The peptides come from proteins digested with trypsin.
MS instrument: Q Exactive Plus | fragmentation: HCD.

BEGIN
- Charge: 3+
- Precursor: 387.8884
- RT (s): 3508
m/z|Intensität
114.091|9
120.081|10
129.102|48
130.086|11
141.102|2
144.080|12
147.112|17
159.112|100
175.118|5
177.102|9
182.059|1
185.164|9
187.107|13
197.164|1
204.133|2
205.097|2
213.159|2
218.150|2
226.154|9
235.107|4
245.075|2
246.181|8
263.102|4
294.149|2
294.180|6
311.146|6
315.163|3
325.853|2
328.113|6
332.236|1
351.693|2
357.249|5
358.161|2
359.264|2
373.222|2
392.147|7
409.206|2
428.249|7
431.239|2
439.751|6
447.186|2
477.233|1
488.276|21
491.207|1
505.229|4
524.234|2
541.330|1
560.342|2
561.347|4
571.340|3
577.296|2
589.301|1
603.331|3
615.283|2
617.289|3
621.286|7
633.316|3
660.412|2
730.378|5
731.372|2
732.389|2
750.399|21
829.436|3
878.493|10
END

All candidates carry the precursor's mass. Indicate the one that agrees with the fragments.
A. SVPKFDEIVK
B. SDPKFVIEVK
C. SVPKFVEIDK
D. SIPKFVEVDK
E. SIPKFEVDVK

The answer is A.

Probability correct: 99%
Assignments:
- Imm-F, 120.081
- y1-H2O, 129.102
- y1-NH3, 130.086
- y1, 147.112
- a2, 159.112
- int IV-CO, 185.164
- b2, 187.107
- int IV, 213.159
- int PK, 226.154
- int FD-CO, 235.107
- int DE, 245.075
- y2, 246.181
- int FD, 263.102
- y8 3+, 325.853
- int DEI, 358.161
- y3, 359.264
- int PKF, 373.222
- int FDE, 392.147
- y7-NH3 2+, 431.239
- y7 2+, 439.751
- y8 2+, 488.276
- int FDEI, 505.229
- y5, 603.331
- int PKFDE, 617.289
- int PKFDEI, 730.378
- y6-H2O, 732.389
- y6, 750.399
- y7, 878.493
Probably mixed in: KELGLPDDFK/3 at m/z 387.88, with y2 294.180, y3 409.206, b4 428.249, y4 524.234, b5 541.330, y5 621.286